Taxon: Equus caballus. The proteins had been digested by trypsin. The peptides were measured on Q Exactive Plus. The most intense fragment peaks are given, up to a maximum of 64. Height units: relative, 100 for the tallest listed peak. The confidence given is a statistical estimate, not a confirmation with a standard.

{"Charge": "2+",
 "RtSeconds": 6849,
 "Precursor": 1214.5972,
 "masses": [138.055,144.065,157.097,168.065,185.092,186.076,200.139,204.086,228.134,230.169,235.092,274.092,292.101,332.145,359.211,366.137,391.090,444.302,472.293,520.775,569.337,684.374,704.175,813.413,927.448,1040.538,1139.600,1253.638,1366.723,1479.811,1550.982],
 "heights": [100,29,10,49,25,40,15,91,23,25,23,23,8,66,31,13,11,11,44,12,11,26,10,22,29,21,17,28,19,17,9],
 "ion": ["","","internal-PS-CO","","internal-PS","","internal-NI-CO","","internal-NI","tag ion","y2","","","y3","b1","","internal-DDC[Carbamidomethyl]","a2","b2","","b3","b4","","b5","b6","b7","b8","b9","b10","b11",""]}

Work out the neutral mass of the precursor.
Computed: 2427.180 Da. Method: (m/z − 1.00728) × 2.

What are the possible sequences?
[TMT6plex]-EIPDENIVNIINIDDC[Carbamidomethyl]PSE
Match probability: 0.99

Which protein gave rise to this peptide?
Lipocalin/cytosolic fatty-acid binding domain-containing protein (LOC106781327, A0A9L0T441), residues 188 to 206.

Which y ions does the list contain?
y2 and y3.

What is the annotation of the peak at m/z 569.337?
For m/z 569.337, the assignment is b3: the first 3 residues (EIP), charge 1+.